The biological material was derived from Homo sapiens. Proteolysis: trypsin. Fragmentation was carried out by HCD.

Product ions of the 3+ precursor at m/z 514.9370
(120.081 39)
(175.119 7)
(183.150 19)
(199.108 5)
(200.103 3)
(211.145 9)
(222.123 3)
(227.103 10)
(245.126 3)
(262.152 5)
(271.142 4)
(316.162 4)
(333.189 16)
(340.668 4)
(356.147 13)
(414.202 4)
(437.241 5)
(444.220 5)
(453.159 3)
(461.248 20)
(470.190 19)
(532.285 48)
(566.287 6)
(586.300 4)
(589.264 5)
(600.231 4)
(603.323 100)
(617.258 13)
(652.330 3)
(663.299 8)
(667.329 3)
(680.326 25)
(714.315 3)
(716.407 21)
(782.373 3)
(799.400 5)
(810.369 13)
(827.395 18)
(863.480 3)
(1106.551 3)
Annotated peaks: y1 (175.119); y2 (262.152); y3 (333.189); y4 (461.248); y5 (532.285); y6 (603.323); y7 (716.407); y8 (863.480); b2 (211.145); b4 (437.241); b5 (566.287); b6 (680.326); b7 (827.395); y2-NH3 (245.126); y3-NH3 (316.162); y4-NH3 (444.220); y4-H2O^2 (222.123); y6-NH3 (586.300); b6-NH3 (663.299); b7-NH3 (810.369); a2 (183.150); a6 (652.330); a7 (799.400); int PE-CO (199.108); int AQ (200.103); int PE (227.103); int AAQ (271.142); int PEE (356.147); int PEEN (470.190); int PEENF (617.258); Imm-F (120.081)
Sequences that fit:
* PIPEENFLAAQASR - 99%
PTMs: none | Precursor error: +3.5 ppm | Intensity explained: 94%